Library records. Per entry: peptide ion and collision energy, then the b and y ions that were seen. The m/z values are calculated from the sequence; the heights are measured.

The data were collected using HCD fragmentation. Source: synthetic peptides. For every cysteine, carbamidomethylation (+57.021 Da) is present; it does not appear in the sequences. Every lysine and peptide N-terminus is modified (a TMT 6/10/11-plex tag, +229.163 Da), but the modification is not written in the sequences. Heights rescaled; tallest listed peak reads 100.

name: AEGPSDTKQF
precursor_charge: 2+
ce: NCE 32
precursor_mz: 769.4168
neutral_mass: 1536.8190
#peak_mz;Intensity;Annotation
294.145;2;y2
301.207;42;b1
430.250;78;b2
487.271;28;b3
526.285;2;y7(2+)
554.795;1;y8(2+)
584.324;2;b4
622.848;45;b8(2+)
651.403;15;y3
671.356;6;b5
686.877;66;b9(2+)
752.450;98;y4
786.383;100;b6
867.477;8;y5
887.431;8;b7
954.509;3;y6
1051.562;20;y7
1108.584;46;y8
1237.626;23;y9
END

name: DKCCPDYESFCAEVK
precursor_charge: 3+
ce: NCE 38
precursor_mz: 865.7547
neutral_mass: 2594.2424
#peak_mz;Intensity;Annotation
345.197;30;b1
351.731;4;b2(2+)
376.276;56;y1
431.746;8;b3(2+)
475.344;30;y2
511.762;17;b4(2+)
560.288;3;b5(2+)
604.387;16;y3
617.802;100;b6(2+)
675.424;16;y4
699.333;12;b7(2+)
702.455;4;b2
763.855;12;b8(2+)
807.371;6;b9(2+)
835.455;9;y5
862.486;3;b3
867.389;3;y12(2+)
880.905;2;b10(2+)
982.523;3;y6
1022.516;1;b4
1069.555;4;y7
1198.598;1;y8
1234.596;7;b6
1361.661;1;y9
END

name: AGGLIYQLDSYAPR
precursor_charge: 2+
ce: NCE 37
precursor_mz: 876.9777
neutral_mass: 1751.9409
#peak_mz;Intensity;Annotation
175.119;10;y1
272.172;19;y2
301.207;19;b1
343.209;8;y3
358.229;9;b2
415.250;21;b3
506.272;6;y4
528.334;45;b4
593.304;100;y5
641.418;52;b5
708.331;7;y6
804.482;22;b6
821.415;4;y7
932.540;20;b7
949.474;6;y8
1045.624;5;b8
1112.537;15;y9
1160.651;20;b9
1225.621;9;y10
1247.683;6;b10
1338.705;2;y11
1395.727;4;y12
1410.747;3;b11
1452.748;12;y13
1481.784;3;b12
END

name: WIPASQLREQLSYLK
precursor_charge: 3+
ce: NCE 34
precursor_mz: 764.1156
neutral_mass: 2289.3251
#peak_mz;Intensity;Annotation
376.276;42;y1
416.250;100;b1
489.360;19;y2
529.334;73;b2
591.353;4;b8(2+)
652.423;15;y3
697.423;12;b4
719.904;4;b10(2+)
739.455;31;y4
784.456;8;b5
819.962;8;b12(2+)
852.539;12;y5
881.507;96;y13(2+)
901.494;4;b13(2+)
912.514;15;b6
938.049;27;y14(2+)
958.036;8;b14(2+)
980.598;8;y6
1025.598;8;b7
1109.640;12;y7
1762.006;8;y13
END

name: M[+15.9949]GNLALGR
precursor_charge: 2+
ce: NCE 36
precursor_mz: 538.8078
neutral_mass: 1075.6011
#peak_mz;Intensity;Annotation
175.119;88;y1
232.140;13;y2
345.224;11;y3
377.206;8;b1
416.262;12;y4
529.346;9;y5
548.270;14;b3
643.389;14;y6
661.354;25;b4
700.410;100;y7
732.391;34;b5
845.475;10;b6
902.497;6;b7
END

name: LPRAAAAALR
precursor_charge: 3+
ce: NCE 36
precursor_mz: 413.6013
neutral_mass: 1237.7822
#peak_mz;Intensity;Annotation
175.119;100;y1
251.161;1;y5(2+)
288.203;9;y2
298.708;33;b3(2+)
334.226;3;b4(2+)
343.254;84;b1
359.240;19;y3
369.745;4;b5(2+)
400.248;1;y8(2+)
405.263;17;b6(2+)
430.277;46;y4
440.782;71;b7(2+)
448.775;45;y9(2+)
476.301;82;b8(2+)
501.314;56;y5
532.843;18;b9(2+)
572.352;41;y6
643.389;48;y7
809.519;3;b6
880.557;23;b7
951.594;13;b8
END

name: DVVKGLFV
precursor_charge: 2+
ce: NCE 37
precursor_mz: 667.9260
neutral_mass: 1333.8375
#peak_mz;Intensity;Annotation
265.155;7;y2
345.197;60;b1
444.266;39;b2
450.800;34;b4(2+)
479.310;53;b5(2+)
535.852;100;b6(2+)
543.334;35;b3
609.387;71;b7(2+)
792.518;24;y5
891.586;13;y6
957.613;3;b5
990.655;15;y7
1070.697;2;b6
END

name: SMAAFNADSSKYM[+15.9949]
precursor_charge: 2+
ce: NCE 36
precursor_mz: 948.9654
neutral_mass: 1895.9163
#peak_mz;Intensity;Annotation
166.053;4;y1
317.202;71;b1
329.117;4;y2
448.243;73;b2
519.280;95;b3
590.317;100;b4
737.385;44;b5
773.406;4;y4
784.911;60;b11(2+)
851.428;35;b6
860.439;13;y5
866.442;20;b12(2+)
922.465;18;b7
975.465;4;y6
1037.492;53;b8
1046.503;2;y7
1124.524;9;b9
1160.546;2;y8
1211.556;7;b10
1378.651;2;y10
END

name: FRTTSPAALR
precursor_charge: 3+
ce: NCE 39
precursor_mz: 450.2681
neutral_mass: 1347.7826
#peak_mz;Intensity;Annotation
175.119;100;y1
264.169;35;y5(2+)
267.173;22;b2(2+)
288.203;6;y2
307.685;4;y6(2+)
317.697;3;b3(2+)
358.208;2;y7(2+)
359.240;20;y3
368.221;4;b4(2+)
377.239;13;b1
411.737;21;b5(2+)
430.277;42;y4
460.264;9;b6(2+)
486.783;6;y9(2+)
495.782;72;b7(2+)
527.330;77;y5
531.301;52;b8(2+)
533.340;1;b2
587.843;9;b9(2+)
614.362;20;y6
715.410;10;y7
816.457;8;y8
822.467;2;b5
990.557;5;b7
1061.594;3;b8
END

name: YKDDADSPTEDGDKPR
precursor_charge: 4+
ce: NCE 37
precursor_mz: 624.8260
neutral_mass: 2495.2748
#peak_mz;Intensity;Annotation
175.119;14;y1
272.172;14;y2
315.218;74;y3(2+)
372.732;1;y4(2+)
375.749;4;b2(2+)
393.234;4;b1
401.243;100;y5(2+)
433.263;37;b3(2+)
458.756;17;y6(2+)
490.776;60;b4(2+)
523.277;2;y7(2+)
526.295;5;b5(2+)
573.801;2;y8(2+)
583.808;71;b6(2+)
622.328;13;y9(2+)
627.324;30;b7(2+)
629.430;6;y3
665.844;43;y10(2+)
675.851;3;b8(2+)
702.023;3;y15(3+)
723.357;3;y11(2+)
726.375;7;b9(2+)
742.377;11;b14(3+)
758.876;21;y12(2+)
774.728;11;b15(3+)
790.896;8;b10(2+)
801.478;5;y5
816.389;10;y13(2+)
848.409;34;b11(2+)
873.903;2;y14(2+)
876.920;1;b12(2+)
916.505;3;y6
934.434;17;b13(2+)
980.545;2;b4
1045.548;2;y7
1146.595;2;y8
1166.609;4;b6
1243.648;2;y9
1253.641;3;b7
1330.680;1;y10
END